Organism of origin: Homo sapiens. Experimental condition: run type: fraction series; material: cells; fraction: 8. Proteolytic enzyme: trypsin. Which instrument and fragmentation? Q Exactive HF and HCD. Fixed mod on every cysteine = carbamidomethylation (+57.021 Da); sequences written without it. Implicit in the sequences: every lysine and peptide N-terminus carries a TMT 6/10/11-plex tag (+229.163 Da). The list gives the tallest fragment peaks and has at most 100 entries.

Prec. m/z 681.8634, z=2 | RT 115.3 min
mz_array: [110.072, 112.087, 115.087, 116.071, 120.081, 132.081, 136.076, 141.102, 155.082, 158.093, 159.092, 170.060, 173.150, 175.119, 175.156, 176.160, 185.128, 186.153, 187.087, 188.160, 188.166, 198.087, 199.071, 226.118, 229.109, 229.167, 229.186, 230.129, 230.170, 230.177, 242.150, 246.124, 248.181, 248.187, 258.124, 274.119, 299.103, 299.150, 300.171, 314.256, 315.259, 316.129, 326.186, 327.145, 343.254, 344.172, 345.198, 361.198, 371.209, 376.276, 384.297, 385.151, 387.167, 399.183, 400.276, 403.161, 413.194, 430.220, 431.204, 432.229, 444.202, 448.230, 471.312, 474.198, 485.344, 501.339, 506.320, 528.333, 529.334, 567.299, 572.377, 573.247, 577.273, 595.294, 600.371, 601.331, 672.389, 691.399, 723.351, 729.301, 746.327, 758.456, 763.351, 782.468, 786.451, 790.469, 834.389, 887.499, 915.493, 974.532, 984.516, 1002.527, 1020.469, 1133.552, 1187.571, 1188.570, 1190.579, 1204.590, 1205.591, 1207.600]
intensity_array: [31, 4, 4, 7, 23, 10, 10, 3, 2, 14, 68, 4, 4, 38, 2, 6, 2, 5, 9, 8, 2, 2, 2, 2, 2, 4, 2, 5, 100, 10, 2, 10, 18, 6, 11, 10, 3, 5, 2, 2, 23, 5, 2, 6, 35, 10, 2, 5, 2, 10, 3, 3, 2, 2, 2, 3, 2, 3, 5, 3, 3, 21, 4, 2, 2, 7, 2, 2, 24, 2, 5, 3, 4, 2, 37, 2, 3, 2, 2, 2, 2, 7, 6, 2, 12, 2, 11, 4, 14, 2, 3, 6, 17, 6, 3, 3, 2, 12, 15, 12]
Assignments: {"112.087": "immonium R-NH3", "158.093": "y(1)-NH3+", "159.092": "immonium W", "175.119": "y(1)+", "230.129": "WA-CO internal", "230.170": "cleaved tag", "246.124": "SW-CO internal", "258.124": "WA internal", "274.119": "SW internal", "315.259": "a(1)+", "316.129": "WE internal", "343.254": "b(1)+", "344.172": "y(2)-NH3+", "361.198": "y(2)+", "385.151": "WES-H2O internal", "387.167": "AWE internal", "403.161": "WES internal", "430.220": "y(3)-H2O+", "431.204": "y(3)-NH3+", "444.202": "WAW internal", "448.230": "y(3)+", "474.198": "AWES internal", "501.339": "a(2)+", "529.334": "b(2)+", "572.377": "a(3)+", "573.247": "WAWE internal", "577.273": "y(4)+", "600.371": "b(3)+", "746.327": "y(5)-NH3+", "758.456": "a(4)+", "763.351": "y(5)+", "786.451": "b(4)+", "834.389": "y(6)+", "887.499": "a(5)+", "915.493": "b(5)+", "974.532": "a(6)+", "984.516": "b(6)-H2O+", "1002.527": "b(6)+", "1020.469": "y(7)+"}
Best hit: LWAWESWR - 99%
Modified residues: only the fixed ones
Chemical formula: C64[13C]4H92N15[15N]O14
Theoretical neutral mass: 1361.7083 Da
Precursor mass error: +2.9 ppm
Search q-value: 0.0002
Organism: Homo sapiens
Observed mass: 1361.712 Da
Residues whose order the peaks leave open: none